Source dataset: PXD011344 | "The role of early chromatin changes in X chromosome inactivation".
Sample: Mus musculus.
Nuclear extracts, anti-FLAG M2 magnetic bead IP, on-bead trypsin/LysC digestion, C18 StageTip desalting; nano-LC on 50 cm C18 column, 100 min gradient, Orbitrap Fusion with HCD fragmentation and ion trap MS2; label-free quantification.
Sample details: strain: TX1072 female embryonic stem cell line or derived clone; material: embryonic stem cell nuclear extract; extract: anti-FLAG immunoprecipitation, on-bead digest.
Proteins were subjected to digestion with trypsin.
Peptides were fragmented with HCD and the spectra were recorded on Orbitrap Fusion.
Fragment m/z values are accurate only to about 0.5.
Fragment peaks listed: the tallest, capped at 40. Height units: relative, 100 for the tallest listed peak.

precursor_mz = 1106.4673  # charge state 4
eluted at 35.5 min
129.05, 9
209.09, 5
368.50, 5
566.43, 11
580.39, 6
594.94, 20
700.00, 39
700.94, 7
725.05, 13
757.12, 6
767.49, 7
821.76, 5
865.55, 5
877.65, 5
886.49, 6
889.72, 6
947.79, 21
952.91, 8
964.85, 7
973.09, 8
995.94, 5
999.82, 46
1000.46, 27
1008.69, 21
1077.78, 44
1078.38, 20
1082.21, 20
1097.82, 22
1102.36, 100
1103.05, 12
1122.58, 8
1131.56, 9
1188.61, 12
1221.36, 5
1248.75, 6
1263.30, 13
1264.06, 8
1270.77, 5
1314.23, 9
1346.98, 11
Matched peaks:
1131.56  y9
566.43  y9++
1188.61  y10
594.94  y10++
700.00  y12++
821.76  y14++
886.49  y15++
889.72  y23+++
1346.98  y37+++
999.82  b19++
129.05  y1-H2O
1221.36  y22-H3PO4++
1248.75  y35-H3PO4+++
865.55  b8-NH3
1314.23  y36+++ or y37-H3PO4+++
1082.21  precursor-H3PO4++++
1102.36  precursor-H2O++++
Match: QEKPVNGEDKGDSGVDTQNS[Phospho]EGNADEEDPLGPNCYYDKTK, 40%; else QEKPVNGEDKGDS[Phospho]GVDTQNSEGNADEEDPLGPNCYYDKTK, 25%; else QEKPVNGEDKGDSGVDT[Phospho]QNSEGNADEEDPLGPNCYYDKTK, 10%
Too few site-determining ions to place the modification firmly.